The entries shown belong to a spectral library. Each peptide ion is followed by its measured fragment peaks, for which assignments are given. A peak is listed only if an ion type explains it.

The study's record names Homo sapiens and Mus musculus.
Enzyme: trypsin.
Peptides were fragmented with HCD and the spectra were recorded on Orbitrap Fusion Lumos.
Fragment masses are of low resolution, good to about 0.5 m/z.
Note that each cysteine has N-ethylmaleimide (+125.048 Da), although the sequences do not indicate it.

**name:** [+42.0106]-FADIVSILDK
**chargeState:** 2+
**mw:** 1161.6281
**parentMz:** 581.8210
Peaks
'120.01' '24' [immonium F]; '129.01' '7' [y1-H2O]; '130.14' '9' [y1-NH3];
'162.14' '100' [a1]; '233.08' '74' [a2]; '243.04' '21' [b2-H2O];
'261.07' '22' [b2]; '262.12' '43' [y2]; '375.13' '41' [y3];
'376.16' '70' [b3]; '377.10' '12' [b3 isotope]; '461.15' '7' [a4];
'489.26' '23' [b4]; '575.38' '49' [y5]; '674.43' '63' [y6];
'787.44' '18' [y7]; '902.54' '55' [y8]; '903.49' '32' [y8 isotope];
'973.62' '23' [y9]
Estimated confidence: good